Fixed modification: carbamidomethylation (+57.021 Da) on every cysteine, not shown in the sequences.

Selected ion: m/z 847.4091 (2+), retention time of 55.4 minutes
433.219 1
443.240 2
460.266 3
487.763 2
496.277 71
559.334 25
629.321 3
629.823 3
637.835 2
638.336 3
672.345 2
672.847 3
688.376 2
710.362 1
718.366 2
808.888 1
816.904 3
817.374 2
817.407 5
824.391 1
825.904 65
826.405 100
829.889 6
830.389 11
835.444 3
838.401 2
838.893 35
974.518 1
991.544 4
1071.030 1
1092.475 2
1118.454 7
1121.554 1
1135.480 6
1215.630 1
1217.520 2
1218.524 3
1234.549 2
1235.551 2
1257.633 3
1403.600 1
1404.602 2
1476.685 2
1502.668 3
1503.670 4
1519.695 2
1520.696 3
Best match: [Carbamyl]-MTGSPADRFEVWVR
Posterior probability: 85%
Mods: carbamylation on the N-terminus | Molecular formula: C74H112N22O22S | Calculated monoisotopic mass: 1692.8042 Da | Error: -0.3 ppm | Bond coverage: 7 of 13 | Source protein: Meprin A subunit alpha (Mep1a, P28825) | Taxon: Mus musculus | Precursor neutral mass: 1692.804 Da | Residues the ladder does not order: M1-S4, P5-D7, W12-V13
Assignments: internal RFE (433.219); y3-NH3 (443.240); y3 (460.266); y7-NH3++ (487.763); y7++ (496.277); y4 (559.334); y10-NH3++ (629.321); y10-NH3++ isotope (629.823); y10++ (637.835); y10++ isotope (638.336); y11-H2O++ (672.345); y11-H2O++ isotope (672.847); y5 (688.376); y6 (835.444); p-H2O++ (838.401); p-NH3++ (838.893); y7-NH3 (974.518); y7 (991.544); b10-NH3 (1118.454); b10 (1135.480); b11-NH3 (1217.520); b11-NH3 isotope (1218.524); b11 (1234.549); b11 isotope (1235.551); y10-NH3 (1257.633); b12-NH3 (1403.600); b13-NH3 (1502.668); b13-NH3 isotope (1503.670); b13 (1519.695); b13 isotope (1520.696)

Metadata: Proteolytic enzyme: trypsin. The instrument in this experiment was LTQ Orbitrap; ions were fragmented by CID.